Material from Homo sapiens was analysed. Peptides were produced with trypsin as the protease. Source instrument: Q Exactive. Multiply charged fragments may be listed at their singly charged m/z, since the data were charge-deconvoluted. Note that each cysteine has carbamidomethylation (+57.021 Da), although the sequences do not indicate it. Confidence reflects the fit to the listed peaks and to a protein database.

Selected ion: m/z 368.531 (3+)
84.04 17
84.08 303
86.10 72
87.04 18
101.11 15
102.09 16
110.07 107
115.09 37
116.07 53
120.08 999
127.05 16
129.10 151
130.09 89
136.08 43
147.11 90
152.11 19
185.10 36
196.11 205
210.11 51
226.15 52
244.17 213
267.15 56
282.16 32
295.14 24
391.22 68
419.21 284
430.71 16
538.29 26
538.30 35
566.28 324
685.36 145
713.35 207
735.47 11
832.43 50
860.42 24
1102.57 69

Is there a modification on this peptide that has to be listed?
Yes. Mods: formylation on the N-terminus.

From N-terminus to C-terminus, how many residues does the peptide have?
8 amino acid residues.

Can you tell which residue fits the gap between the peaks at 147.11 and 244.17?
The gap is 97.06, which matches proline (P), residue mass 97.05.

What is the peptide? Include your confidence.
1. [+27.9949]-RPHFFFPK	high

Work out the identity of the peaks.
imm(K-NH3) 84.08
imm(K) 101.11
imm(H) 110.07
imm(F) 120.08
y1-H2O 129.10
y1-NH3 130.09
y1 147.11
b1 185.10
b3++ 210.11
y2-H2O 226.15
y2 244.17
int FF-CO 267.15
b2 282.16
int FF 295.14
a3 391.22
b3 419.21
b6++ 430.71
a4 538.29
b4 566.28
a5 685.36
b5 713.35
a6 832.43
b6 860.42